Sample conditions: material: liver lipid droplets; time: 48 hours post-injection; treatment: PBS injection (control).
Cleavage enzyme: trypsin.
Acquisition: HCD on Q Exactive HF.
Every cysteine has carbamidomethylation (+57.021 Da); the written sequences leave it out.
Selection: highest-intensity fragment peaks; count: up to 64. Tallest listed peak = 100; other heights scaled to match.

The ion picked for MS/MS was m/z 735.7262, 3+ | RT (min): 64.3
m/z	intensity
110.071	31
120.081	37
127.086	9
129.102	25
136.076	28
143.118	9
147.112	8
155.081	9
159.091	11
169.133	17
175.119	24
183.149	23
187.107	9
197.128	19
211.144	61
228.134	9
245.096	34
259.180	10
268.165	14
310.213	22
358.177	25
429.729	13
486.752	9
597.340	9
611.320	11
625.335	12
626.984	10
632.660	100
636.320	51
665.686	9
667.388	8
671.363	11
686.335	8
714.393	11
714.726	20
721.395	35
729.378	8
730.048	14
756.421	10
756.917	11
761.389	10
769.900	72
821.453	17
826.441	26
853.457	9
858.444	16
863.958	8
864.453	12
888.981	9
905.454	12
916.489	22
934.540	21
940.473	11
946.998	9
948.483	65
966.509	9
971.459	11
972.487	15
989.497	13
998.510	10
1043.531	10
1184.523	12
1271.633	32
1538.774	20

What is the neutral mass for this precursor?
2204.157 Da = 3 × (m/z − 1.00728).

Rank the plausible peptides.
IPVPM[Oxidation]LPGLPMANHGNYIVR
Conf.: high
Other contenders: -

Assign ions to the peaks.
immonium H: 110.071
internal-PG-CO: 127.086
immonium Y: 136.076
internal-PG: 155.081
internal-PV-CO: 169.133
y_1: 175.119
a_2: 183.149
internal-PV: 197.128
b_2: 211.144
internal-PM[Oxidation]: 245.096
internal-LPG: 268.165
b_3: 310.213
internal-PM[Oxidation]L: 358.177
y_7²⁺: 429.729
y_8²⁺: 486.752
internal-PM[Oxidation]LPGL: 625.335
y_17³⁺: 632.660
y_11²⁺: 636.320
b_6: 667.388
precursor-CH4SO³⁺: 714.393
precursor-CH4SO³⁺ iso1: 714.726
y_6: 721.395
precursor-NH3³⁺: 730.048
y_14-NH3²⁺: 761.389
y_14²⁺: 769.900
b_8: 821.453
y_15²⁺: 826.441
y_7: 858.444
y_17-CH4SO²⁺: 916.489
b_9: 934.540
y_17²⁺: 948.483
b_18²⁺: 966.509
y_8: 972.487
y_18-NH3²⁺: 989.497
y_9: 1043.531
y_11: 1271.633
y_14: 1538.774